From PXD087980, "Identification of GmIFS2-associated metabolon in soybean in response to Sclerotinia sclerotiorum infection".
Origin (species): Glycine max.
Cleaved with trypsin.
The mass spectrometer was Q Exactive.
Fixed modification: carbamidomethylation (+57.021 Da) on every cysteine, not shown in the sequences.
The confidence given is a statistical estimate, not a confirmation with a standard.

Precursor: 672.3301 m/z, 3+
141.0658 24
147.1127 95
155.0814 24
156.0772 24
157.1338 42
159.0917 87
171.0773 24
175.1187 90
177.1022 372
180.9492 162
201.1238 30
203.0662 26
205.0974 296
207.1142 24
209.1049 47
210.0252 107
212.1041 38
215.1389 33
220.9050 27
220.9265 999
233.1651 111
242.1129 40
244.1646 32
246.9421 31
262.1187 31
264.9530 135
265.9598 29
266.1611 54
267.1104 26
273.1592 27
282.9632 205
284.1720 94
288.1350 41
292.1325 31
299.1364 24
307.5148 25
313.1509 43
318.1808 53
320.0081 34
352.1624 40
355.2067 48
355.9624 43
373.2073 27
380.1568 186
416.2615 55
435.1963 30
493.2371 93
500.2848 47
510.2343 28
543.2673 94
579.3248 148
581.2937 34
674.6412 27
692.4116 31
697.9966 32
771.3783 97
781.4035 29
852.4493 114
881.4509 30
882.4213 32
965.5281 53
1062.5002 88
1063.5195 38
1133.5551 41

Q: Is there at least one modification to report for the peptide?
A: Negative.

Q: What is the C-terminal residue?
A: K, lysine.

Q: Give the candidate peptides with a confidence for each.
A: GFLFGTATSAYQVEGMAHK
P(correct): 99%

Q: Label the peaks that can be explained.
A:
m/z 147.1127: y1
m/z 284.1720: y2
m/z 355.2067: y3
m/z 543.2673: y5
m/z 771.3783: y7
m/z 1062.5002: y9
m/z 1133.5551: y10
m/z 205.0974: b2
m/z 318.1808: b3
m/z 882.4213: b9
m/z 266.1611: y2-H2O
m/z 177.1022: a2

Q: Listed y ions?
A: y1, y2, y3, y5, y7, y9 and y10.

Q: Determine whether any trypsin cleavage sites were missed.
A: No missed cleavages.